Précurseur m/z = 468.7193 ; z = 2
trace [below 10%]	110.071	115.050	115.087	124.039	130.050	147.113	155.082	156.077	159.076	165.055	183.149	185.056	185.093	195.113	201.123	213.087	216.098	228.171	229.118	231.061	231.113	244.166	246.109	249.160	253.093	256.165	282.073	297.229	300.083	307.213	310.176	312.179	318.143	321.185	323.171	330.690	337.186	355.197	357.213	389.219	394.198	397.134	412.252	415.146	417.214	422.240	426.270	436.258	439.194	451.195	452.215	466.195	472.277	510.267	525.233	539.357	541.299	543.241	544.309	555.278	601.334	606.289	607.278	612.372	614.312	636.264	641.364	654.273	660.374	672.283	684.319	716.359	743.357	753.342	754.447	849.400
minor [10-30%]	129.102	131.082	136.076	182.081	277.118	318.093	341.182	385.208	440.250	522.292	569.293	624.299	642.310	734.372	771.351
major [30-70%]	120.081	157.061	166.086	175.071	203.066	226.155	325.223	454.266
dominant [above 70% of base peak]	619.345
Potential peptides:
1. SDDPKVEF, very strong
Mods: none
Calculated monoisotopic mass: 935.4236 Da
Mass error: +0.4 ppm
Bond coverage: 7 of 7
Protein: Collagen alpha-3(VI) chain (COL6A3, P12111)
Order taken from the database: none
Fragment matches:
  166.086 y1
  394.198 y3
  522.292 y4
  619.345 y5
  310.176 y5^2
  734.372 y6
  849.400 y7
  203.066 b2
  318.093 b3
  415.146 b4
  543.241 b5
  642.310 b6
  771.351 b7
  277.118 y2-H2O
  601.334 y5-H2O
  716.359 y6-H2O
  185.056 b2-H2O
  300.083 b3-H2O
  397.134 b4-H2O
  525.233 b5-H2O
  624.299 b6-H2O
  753.342 b7-H2O
  175.071 a2
  614.312 a6
  743.357 a7
  185.093 internal DP-CO
  201.123 internal VE-CO
  213.087 internal DP
  226.155 internal PK
  228.171 internal KV
  229.118 internal VE
  231.061 internal DD
  325.223 internal PKV
  341.182 internal DPK
  357.213 internal KVE
  440.250 internal DPKV
  454.266 internal PKVE
  120.081 Imm-F

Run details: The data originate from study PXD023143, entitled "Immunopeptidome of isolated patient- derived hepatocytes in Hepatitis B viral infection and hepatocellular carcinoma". Organism: Homo sapiens. Recorded for this sample: extract: HLA-I bound peptides (immunoprecipitation). Which protease was used? None; the peptides were measured undigested. Instrument: Orbitrap Fusion Lumos (fragmentation by HCD).